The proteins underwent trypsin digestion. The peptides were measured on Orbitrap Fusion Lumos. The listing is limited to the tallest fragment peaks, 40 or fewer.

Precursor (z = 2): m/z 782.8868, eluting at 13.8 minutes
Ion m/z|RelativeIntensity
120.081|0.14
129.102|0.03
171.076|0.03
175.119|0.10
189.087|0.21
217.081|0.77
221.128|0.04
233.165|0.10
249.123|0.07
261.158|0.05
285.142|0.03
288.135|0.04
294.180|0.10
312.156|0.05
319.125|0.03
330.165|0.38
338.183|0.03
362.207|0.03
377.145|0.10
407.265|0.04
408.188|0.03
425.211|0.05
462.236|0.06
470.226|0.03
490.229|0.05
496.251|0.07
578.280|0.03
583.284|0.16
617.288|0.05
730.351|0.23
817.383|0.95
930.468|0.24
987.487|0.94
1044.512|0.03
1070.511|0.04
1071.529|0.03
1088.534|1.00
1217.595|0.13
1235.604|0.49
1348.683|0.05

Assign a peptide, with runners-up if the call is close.
SELFTGISFSASYR
Chance of being right: 99%
Next best: none found

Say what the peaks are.
y1 175.12
y2 338.18
y3 425.21
y4 496.25
y5 583.28
y6 730.35
y7 817.38
y8 930.47
y9 987.49
y10 1088.53
y11 1235.60
y12 1348.68
b2 217.08
b3 330.17
b5 578.28
y3-NH3 408.19
y11-H2O 1217.60
b3-H2O 312.16
b6-H2O 617.29
a2 189.09
int. FT-CO 221.13
int. LF-CO 233.17
int. FT 249.12
int. LF 261.16
int. LFT 362.21
Imm-F 120.08

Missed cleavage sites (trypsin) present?
None present.